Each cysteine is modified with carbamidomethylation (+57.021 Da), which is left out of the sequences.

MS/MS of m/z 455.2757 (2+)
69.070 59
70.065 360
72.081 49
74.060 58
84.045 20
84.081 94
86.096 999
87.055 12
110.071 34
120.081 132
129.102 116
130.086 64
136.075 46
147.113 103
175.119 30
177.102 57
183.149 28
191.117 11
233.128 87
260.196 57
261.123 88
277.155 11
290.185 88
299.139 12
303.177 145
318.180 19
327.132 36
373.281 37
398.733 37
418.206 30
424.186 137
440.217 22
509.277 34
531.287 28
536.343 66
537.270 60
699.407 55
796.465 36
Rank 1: IPYYILK
Probability correct: 99%
Molecular formula: C47H72N8O10
Monoisotopic mass: 908.5371 Da
Error: -0.3 ppm
Bonds covered: 6 of 6
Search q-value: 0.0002
Source protein: Chorismate dehydratase (mqnA, A0A1Q9J9N7)
Protein positions: 171-177
Observed mass: 908.537 Da
Residues the ladder does not order: none
Fragment assignments: immonium P = 70.065; immonium K-NH3 = 84.081; immonium L/I = 86.096; y1-H2O = 129.102; y1-NH3 = 130.086; immonium Y = 136.075; y1 = 147.113; a2 = 183.149; int. PY-CO = 233.128; y2 = 260.196; int. PY = 261.123; int. YI = 277.155; int. YY-CO = 299.139; int. YY = 327.132; y3 = 373.281; y6++ = 398.733; int. PYY = 424.186; int. YYI = 440.217; a4 = 509.277; y4 = 536.343; b4 = 537.270; y5 = 699.407; y6 = 796.465

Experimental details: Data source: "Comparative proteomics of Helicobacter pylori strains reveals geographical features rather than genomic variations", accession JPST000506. Digest: trypsin.